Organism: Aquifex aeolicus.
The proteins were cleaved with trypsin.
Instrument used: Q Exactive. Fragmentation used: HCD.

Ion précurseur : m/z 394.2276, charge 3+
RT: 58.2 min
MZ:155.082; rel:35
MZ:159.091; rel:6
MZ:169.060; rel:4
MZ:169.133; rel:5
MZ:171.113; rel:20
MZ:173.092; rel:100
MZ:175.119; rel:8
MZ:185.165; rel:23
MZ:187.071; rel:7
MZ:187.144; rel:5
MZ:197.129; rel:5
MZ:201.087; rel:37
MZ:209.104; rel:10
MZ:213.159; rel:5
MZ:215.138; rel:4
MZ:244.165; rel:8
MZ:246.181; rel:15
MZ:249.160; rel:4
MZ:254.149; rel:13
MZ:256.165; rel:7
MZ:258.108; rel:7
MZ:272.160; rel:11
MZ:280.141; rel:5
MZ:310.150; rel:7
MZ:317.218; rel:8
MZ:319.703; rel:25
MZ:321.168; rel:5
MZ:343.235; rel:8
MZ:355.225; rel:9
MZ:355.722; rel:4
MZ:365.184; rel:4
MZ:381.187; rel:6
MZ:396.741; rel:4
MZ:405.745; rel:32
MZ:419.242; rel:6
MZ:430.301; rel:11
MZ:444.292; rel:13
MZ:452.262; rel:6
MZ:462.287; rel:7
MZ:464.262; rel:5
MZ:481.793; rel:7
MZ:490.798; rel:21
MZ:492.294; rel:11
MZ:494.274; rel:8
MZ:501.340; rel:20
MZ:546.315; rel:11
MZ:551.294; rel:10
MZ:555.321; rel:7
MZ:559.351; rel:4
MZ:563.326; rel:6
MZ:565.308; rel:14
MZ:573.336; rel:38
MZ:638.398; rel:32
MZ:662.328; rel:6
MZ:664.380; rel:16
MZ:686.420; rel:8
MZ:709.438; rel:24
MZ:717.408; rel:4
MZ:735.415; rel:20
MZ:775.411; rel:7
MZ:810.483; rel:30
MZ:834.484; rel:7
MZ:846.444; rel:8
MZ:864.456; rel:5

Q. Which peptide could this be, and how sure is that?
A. AEGLTAHALAVK (0.99)

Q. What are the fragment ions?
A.
mz,ion
246.18,y2
317.22,y3
430.30,y4
501.34,y5
638.40,y6
319.70,y6^2+
709.44,y7
355.23,y7^2+
810.48,y8
405.75,y8^2+
462.29,y9^2+
490.80,y10^2+
555.32,y11^2+
201.09,b2
258.11,b3
864.46,b9
396.74,y8-18^2+
481.79,y10-18^2+
546.32,y11-18^2+
662.33,b7-18
846.44,b9-18
173.09,a2
169.06,internal-EG-18
171.11,internal-GL
187.07,internal-EG
187.14,internal-LT-28
197.13,internal-LT-18
209.10,internal-AH
215.14,internal-LT
254.15,internal-GLT-18
256.17,internal-ALA
272.16,internal-GLT
280.14,internal-AHA
310.15,internal-TAH
381.19,internal-TAHA

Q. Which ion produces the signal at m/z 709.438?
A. m/z 709.438 is y7: the last 7 residues (AHALAVK), charge 1+.

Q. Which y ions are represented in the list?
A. y2, y3, y4, y5, y6, y7, y8, y9, y10 and y11.